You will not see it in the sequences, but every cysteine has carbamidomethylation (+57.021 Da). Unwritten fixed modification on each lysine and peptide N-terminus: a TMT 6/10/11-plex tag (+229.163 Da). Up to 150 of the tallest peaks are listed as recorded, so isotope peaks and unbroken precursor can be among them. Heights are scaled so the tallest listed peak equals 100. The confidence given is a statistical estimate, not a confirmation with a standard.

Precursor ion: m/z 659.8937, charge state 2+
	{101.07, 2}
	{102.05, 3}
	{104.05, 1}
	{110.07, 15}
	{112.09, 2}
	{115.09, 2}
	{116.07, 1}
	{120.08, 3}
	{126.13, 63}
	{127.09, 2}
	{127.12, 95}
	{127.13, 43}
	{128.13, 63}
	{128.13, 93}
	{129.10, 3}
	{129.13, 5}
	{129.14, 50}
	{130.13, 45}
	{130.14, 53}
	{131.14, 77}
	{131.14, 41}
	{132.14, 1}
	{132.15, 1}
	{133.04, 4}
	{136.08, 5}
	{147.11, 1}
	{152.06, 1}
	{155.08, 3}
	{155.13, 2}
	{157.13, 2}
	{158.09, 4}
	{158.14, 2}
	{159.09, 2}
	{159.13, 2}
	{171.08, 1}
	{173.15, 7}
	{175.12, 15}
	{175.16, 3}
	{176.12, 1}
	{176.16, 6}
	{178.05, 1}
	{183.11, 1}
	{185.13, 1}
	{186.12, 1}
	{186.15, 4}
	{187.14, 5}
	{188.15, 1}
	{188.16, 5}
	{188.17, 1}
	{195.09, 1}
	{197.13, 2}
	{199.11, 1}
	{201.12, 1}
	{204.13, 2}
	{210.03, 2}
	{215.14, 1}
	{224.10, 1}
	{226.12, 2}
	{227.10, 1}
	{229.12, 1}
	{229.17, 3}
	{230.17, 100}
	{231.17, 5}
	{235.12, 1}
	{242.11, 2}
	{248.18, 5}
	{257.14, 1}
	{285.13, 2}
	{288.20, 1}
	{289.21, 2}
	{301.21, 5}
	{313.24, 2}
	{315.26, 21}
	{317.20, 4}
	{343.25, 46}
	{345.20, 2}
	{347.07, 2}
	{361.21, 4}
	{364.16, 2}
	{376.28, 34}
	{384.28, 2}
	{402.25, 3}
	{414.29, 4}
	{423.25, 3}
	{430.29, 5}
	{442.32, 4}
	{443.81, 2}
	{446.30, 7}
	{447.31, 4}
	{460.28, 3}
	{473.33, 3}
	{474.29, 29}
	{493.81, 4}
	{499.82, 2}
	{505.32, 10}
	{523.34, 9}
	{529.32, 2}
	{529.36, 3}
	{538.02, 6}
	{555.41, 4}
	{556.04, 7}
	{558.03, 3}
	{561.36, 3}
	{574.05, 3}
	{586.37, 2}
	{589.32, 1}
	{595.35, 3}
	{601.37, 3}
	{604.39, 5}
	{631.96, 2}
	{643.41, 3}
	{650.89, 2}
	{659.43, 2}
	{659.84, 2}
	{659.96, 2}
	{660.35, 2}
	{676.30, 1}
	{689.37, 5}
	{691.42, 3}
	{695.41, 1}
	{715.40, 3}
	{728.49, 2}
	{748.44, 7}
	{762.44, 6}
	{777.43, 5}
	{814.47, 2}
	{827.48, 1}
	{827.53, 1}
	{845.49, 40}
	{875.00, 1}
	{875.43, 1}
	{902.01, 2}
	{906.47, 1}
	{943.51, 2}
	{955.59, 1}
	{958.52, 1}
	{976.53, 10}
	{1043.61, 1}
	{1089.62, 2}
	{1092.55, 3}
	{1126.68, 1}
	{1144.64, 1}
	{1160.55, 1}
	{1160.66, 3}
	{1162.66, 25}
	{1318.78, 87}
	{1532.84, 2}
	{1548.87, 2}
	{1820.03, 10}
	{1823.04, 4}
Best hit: LMPGSVEK
How sure: 0.99
Modified residues: only the fixed ones
Theoretical neutral mass: 1317.7732 Da
Precursor mass error: -0.3 ppm
Taxon: Homo sapiens
Observed mass: 1317.773 Da
Identified fragments:
230.17,cleaved tag
127.12,reporter ion
128.13,reporter ion
1318.78,precursor
131.14,reporter ion
128.13,reporter ion
126.13,reporter ion
130.14,reporter ion
129.14,reporter ion
343.25,b1
130.13,reporter ion
127.13,reporter ion
131.14,reporter ion
845.49,y6
376.28,y1
474.29,b2
315.26,a1
505.32,y2
976.53,y7
446.30,a2
748.44,y5
231.17,cleaved tag isotope
129.13,reporter ion
604.39,y3
102.05,immonium E
691.42,y4
423.25,y6²⁺
715.40,b5
586.37,y3-H2O
943.51,b7
650.89,precursor-H2O²⁺
814.47,b6
242.11,int(PGS)
104.05,immonium M
958.52,y7-H2O
827.48,y6-H2O
132.14,reporter ion isotope
224.10,int(PGS-H2O)
132.15,reporter ion isotope

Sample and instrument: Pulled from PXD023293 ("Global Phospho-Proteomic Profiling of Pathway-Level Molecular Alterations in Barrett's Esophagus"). The sample under study is from Homo sapiens. Conditions of this sample: material: esophageal biopsy; multiplexed: Barrett's esophagus, paired adjacent normal and non-Barrett's control biopsies. The protease here was trypsin. Data acquired on Q Exactive HF-X. The software merged each recognised isotope cluster into one peak at charge 1.